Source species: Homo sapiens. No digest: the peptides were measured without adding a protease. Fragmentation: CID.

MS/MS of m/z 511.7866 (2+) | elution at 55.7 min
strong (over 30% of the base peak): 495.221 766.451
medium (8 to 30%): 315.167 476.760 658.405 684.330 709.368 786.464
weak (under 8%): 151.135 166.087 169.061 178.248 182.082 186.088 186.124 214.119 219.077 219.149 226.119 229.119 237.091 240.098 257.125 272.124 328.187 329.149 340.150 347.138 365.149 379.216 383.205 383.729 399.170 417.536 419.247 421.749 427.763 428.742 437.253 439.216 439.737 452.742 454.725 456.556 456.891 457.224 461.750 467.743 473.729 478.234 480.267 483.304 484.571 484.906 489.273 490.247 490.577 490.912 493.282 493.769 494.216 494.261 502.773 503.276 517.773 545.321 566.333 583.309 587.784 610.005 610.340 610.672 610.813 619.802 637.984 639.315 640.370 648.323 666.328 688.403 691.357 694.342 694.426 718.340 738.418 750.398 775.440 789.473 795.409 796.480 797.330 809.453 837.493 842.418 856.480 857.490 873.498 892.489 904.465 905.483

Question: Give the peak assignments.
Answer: 166.09 y1 +F, 329.15 y2 +Y, 766.45 y6, 383.73 y6 2+, 837.49 y7 +A, 419.25 y7 2+, 186.09 b2 +NA, 257.13 b3 +A, 566.33 b6 +PLV, 694.43 b7 +K, 857.49 b8 +Y, 169.06 b2-NH3, 240.10 b3-NH3, 503.28 precursor-NH3 2+

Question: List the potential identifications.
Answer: NAAPLVKYF
Probability correct: 0.98
Apparently also in the isolation window: ARFGLIQSM [z=2] - 237.09 y2, 365.15 y3, 478.23 y4, 545.32 b5, 658.41 b6, 786.46 b7, 795.41 y7, 873.50 b8